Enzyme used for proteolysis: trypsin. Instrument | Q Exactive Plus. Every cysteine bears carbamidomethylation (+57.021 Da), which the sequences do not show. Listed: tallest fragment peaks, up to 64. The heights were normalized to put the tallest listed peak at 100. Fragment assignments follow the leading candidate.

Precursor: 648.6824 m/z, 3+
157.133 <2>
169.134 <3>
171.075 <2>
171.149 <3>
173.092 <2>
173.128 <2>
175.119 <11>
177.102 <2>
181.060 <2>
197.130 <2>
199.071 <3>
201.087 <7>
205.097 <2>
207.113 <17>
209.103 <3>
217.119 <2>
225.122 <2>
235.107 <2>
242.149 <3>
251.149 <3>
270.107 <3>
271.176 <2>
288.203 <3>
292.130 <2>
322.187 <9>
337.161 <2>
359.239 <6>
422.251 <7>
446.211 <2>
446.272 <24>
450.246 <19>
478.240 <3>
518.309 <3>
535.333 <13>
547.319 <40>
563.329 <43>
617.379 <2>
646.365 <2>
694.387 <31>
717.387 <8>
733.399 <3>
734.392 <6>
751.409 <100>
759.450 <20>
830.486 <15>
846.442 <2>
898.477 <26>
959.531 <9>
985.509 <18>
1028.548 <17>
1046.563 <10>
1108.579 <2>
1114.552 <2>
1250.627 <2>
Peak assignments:
175.119: y1
288.203: y2
359.239: y3
446.272: y4
547.319: y5
694.387: y6
751.409: y7
898.477: y8
985.509: y9
1114.552: y10
242.149: b2
450.246: b4
563.329: b5
759.450: b7
830.486: b8
959.531: b9
1046.563: b10
271.176: y2-NH3
733.399: y7-H2O
225.122: b2-NH3
1028.548: b10-H2O
422.251: a4
535.333: a5
169.134: int PV-CO
173.092: int AE-CO
177.102: int FG-CO
197.130: int PV
201.087: int AE
205.097: int FG
207.113: int SF-CO
209.103: int AH
235.107: int SF
251.149: int HL
292.130: int SFG
322.187: int AHL
337.161: int QAH
Peptide: IQAHLPVAESFGFTSALR
Certainty: 99%
Could also be: n/a
Formula: C89H138N24O25
Calculated monoisotopic mass: 1943.0265 Da
Intensity explained: 90%
Bonds covered: 14 of 17
Precursor neutral mass: 1943.025 Da
Order not fixed by the main ion series: I1-Q2, A3-H4, P6-V7